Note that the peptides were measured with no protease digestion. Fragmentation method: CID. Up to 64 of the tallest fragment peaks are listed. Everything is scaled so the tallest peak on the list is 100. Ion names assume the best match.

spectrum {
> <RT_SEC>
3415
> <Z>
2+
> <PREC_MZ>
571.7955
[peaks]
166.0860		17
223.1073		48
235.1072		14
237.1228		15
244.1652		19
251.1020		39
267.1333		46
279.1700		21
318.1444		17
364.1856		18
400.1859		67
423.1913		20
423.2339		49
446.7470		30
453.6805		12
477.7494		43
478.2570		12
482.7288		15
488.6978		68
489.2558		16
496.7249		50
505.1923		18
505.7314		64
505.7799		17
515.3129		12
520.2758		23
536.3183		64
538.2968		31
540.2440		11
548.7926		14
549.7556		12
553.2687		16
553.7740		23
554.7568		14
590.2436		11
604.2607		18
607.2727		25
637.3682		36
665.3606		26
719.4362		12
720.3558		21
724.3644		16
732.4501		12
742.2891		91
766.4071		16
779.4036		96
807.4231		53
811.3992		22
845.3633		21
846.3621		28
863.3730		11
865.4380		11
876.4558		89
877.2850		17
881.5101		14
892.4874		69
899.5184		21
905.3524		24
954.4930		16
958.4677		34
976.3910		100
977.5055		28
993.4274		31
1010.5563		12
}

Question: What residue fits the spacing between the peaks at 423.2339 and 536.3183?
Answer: The residue mass of leucine or isoleucine (L/I) is 113.0841, which matches the gap of 113.0844.

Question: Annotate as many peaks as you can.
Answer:
- 166.09: y1 +F
- 267.13: y2 +T
- 423.23: y3 +R
- 536.32: y4 +L
- 665.36: y5 +E
- 779.40: y6 +N
- 892.49: y7 +I
- 446.75: y7++
- 251.10: b2 +SY
- 364.19: b3 +I
- 607.27: b5 +NE
- 720.36: b6 +L
- 876.46: b7 +R
- 977.51: b8 +T
- 489.26: b8++
- 590.24: b5-NH3
- 223.11: a2

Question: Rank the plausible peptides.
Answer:
- SYINELRTF (prob. 99%)
Likely interfering peptide: GQFSGFPFEK/2 at m/z 572.28, with y4 520.28, y6 724.36, y7 811.40, y8 958.47